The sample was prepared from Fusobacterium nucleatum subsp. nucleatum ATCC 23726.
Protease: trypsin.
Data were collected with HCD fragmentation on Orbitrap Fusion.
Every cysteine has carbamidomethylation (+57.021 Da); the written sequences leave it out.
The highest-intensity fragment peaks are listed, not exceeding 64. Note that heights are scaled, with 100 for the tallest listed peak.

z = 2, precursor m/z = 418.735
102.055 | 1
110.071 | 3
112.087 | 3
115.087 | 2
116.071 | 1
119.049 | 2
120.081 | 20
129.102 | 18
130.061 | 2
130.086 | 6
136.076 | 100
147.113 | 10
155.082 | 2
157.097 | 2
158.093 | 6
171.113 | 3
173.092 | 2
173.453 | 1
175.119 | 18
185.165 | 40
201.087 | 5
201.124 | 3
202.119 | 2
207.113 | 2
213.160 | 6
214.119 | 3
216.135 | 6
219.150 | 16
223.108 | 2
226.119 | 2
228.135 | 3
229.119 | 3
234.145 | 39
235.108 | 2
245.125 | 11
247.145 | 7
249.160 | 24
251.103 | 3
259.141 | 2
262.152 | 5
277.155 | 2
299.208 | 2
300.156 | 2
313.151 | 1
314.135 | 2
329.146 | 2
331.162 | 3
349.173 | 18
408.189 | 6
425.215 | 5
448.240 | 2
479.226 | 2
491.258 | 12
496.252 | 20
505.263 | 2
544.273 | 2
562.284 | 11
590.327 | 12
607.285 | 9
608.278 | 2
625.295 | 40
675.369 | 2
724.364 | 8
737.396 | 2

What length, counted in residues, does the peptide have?
It contains 8 residues.

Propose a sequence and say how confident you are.
VFVAGSTR (95%)

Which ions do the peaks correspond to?
imm F 120.08, y1 175.12, a2 219.15, y6 590.33, y5 491.26, b2 247.15, y1-NH3 158.09, imm R-NH3 112.09, y2-NH3 259.14, y7 737.40
Likely interfering peptide: LVEAYSR/2 at m/z 419.23, with b2 213.16, y2 262.15, y3 425.22, y4 496.25, y5 625.30, y6 724.36